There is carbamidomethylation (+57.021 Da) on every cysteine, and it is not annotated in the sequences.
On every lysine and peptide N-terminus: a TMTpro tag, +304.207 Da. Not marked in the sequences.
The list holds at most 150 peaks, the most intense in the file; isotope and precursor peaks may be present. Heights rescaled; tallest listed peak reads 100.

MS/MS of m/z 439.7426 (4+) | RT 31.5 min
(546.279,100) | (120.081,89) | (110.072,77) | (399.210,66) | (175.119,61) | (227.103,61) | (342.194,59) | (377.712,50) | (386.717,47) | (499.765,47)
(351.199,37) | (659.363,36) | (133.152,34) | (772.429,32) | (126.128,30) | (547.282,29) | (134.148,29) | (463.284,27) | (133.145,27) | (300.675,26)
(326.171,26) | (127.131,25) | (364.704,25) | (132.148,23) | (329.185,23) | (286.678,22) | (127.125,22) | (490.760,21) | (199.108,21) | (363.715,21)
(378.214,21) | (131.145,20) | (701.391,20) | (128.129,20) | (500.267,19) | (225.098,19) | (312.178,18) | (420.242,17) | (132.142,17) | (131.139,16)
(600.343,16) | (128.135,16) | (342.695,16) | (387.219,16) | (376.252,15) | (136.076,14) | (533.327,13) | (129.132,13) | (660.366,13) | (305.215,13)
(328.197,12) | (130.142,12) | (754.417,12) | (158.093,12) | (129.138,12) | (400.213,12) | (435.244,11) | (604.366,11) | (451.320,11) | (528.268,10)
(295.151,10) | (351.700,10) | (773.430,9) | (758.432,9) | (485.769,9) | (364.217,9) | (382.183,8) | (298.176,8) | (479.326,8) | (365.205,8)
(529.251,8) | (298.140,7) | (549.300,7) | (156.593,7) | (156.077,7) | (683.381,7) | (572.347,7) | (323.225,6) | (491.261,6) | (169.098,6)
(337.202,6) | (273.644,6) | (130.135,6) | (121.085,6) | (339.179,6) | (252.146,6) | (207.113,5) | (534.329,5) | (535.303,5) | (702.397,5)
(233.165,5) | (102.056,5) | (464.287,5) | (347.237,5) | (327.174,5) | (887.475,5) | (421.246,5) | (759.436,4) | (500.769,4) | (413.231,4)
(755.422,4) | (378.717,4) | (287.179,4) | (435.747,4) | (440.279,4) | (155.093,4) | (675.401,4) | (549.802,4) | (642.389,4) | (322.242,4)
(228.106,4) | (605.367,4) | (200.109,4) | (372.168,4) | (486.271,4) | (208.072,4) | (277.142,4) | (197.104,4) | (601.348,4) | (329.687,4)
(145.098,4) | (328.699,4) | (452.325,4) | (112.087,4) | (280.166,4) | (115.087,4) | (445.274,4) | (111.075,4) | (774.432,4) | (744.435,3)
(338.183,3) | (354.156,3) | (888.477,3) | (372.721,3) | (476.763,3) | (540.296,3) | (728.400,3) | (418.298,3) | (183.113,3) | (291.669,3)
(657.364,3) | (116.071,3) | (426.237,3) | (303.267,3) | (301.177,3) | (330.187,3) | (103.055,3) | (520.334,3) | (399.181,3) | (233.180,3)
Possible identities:
* ASHTAPQ[Deamidated]VLFSHR	0.99
Formula: C72[13C]7H123N21[15N]2O22
Calculated monoisotopic mass: 1754.9389 Da
Intensity explained: 81%
Backbone bonds with an ion: 12 of 12
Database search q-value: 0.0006
Protein: Actin-related protein 2/3 complex subunit 2 (ARPC2, O15144)
Position in protein: 191-203
Protein's organism: Homo sapiens
Annotation: 175.119 y1, 312.178 y2, 156.593 y2++, 399.210 y3, 546.279 y4, 273.644 y4++, 659.363 y5, 758.432 y6, 887.475 y7, 376.252 b1, 463.284 b2, 600.343 b3, 300.675 b3++, 701.391 b4, 351.199 b4++, 772.429 b5, 386.717 b5++, 435.244 b6++, 499.765 b7++, 549.300 b8++, 158.093 y1-NH3, 295.151 y2-NH3, 382.183 y3-NH3, 528.268 y4-H2O, 529.251 y4-NH3, 445.274 b2-H2O, 291.669 b3-H2O++, 683.381 b4-H2O, 342.194 b4-H2O++, 754.417 b5-H2O, 377.712 b5-H2O++, 426.237 b6-H2O++, 490.760 b7-H2O++, 540.296 b8-H2O++, 572.347 a3, 744.435 a5, 169.098 int. AP, 197.104 int. SH-CO, 199.108 int. PQ[Deamidated]-CO, 225.098 int. SH, 227.103 int. PQ[Deamidated], 298.140 int. APQ[Deamidated], 326.171 int. PQ[Deamidated]V, 354.156 int. FSH-H2O, 372.168 int. FSH, 110.072 immonium H, 112.087 immonium R-NH3, 120.081 immonium F, 305.215 tag ion, 126.128 tag reporter, 127.125 tag reporter, 127.131 tag reporter, 128.129 tag reporter, 128.135 tag reporter, 129.132 tag reporter, 129.138 tag reporter, 130.135 tag reporter, 130.142 tag reporter, 131.139 tag reporter, 131.145 tag reporter, 132.142 tag reporter, 132.148 tag reporter, 133.145 tag reporter, 133.152 tag reporter, 134.148 tag reporter, 111.075 immonium H M+1, 121.085 immonium F M+1, 200.109 int. PQ[Deamidated]-CO M+1, 228.106 int. PQ[Deamidated] M+1, 301.177 b3++ M+1, 327.174 int. PQ[Deamidated]V M+1, 342.695 b4-H2O++ M+1, 351.700 b4++ M+1, 378.214 b5-H2O++ M+1, 378.717 b5-H2O++ M+2, 387.219 b5++ M+1, 400.213 y3 M+1, 435.747 b6++ M+1, 464.287 b2 M+1, 491.261 b7-H2O++ M+1, 500.267 b7++ M+1, 500.769 b7++ M+2, 547.282 y4 M+1, 549.802 b8++ M+1, 601.348 b3 M+1, 660.366 y5 M+1, 702.397 b4 M+1, 755.422 b5-H2O M+1, 759.436 y6 M+1, 773.430 b5 M+1, 774.432 b5 M+2, 888.477 y7 M+1

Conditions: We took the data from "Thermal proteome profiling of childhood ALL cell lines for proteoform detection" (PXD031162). The analysed material came from Homo sapiens. Experimental condition: material: cells; health: childhood B cell precursor acute lymphoblastic leukemia; extract: soluble protein after heat treatment; fraction: 55. The protease used was trypsin. Fragmentation by HCD; spectra measured on Q Exactive HF.